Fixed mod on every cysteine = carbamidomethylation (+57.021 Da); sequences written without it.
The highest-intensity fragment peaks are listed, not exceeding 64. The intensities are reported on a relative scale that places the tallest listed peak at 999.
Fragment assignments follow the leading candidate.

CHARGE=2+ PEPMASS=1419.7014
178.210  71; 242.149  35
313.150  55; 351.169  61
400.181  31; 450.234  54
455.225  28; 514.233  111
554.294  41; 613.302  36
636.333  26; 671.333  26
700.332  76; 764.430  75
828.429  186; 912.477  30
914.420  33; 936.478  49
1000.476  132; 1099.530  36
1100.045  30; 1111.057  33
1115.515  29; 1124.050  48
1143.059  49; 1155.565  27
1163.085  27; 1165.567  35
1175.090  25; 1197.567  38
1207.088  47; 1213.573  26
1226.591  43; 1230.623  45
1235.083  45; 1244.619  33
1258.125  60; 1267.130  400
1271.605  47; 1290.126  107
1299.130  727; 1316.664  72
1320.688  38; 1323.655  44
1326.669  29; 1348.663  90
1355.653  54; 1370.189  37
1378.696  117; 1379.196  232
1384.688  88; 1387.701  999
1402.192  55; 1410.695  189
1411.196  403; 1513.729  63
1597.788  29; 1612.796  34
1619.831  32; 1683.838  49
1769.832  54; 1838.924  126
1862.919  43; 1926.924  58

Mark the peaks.
m/z 351.169: y_3 +M(+15.99)GK
m/z 514.233: y_4 +Y
m/z 613.302: y_5 +V
m/z 700.332: y_6 +S
m/z 828.429: y_7 +K
m/z 1000.476: y_9 +GD
m/z 1271.605: y_11 +RD
m/z 1384.688: y_12 +L
m/z 1513.729: y_13 +E
m/z 1612.796: y_14 +V
m/z 1683.838: y_15 +A
m/z 1926.924: y_17 +NE
m/z 1143.059: y_21++
m/z 1207.088: y_23++ +GA
m/z 1299.130: y_25++ +PS
m/z 1348.663: y_26++ +V
m/z 242.149: b_3 +AAV
m/z 554.294: b_7
m/z 912.477: b_11
m/z 1155.565: b_13 +NE
m/z 1226.591: b_14 +A
m/z 1838.924: b_19
m/z 1163.085: b_24++
m/z 1244.619: b_25++ +Y
m/z 450.234: y_4-CH4SO
m/z 636.333: y_6-CH4SO
m/z 764.430: y_7-CH4SO
m/z 936.478: y_9-CH4SO
m/z 1320.688: y_12-CH4SO
m/z 1619.831: y_15-CH4SO
m/z 1862.919: y_17-CH4SO
m/z 1111.057: y_21-CH4SO++
m/z 1175.090: y_23-CH4SO++
m/z 1267.130: y_25-CH4SO++
m/z 1290.126: y_25-H2O++
m/z 1316.664: y_26-CH4SO++
m/z 1387.701: precursor-CH4SO++
m/z 1410.695: precursor-H2O++
m/z 1411.196: precursor-NH3++
m/z 313.150: PSGA internal
m/z 400.181: PSGAS internal

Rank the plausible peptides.
AAVPSGASTGINEAVELRDGDKSVYM(+15.99)GK (confidence 99%)

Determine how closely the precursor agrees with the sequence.
Error in ppm: +0.6 (calculated m/z 1419.7005).

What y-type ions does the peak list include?
y3, y4, y5, y6, y7, y9, y11, y12, y13, y14, y15, y17, y21, y23, y25 and y26.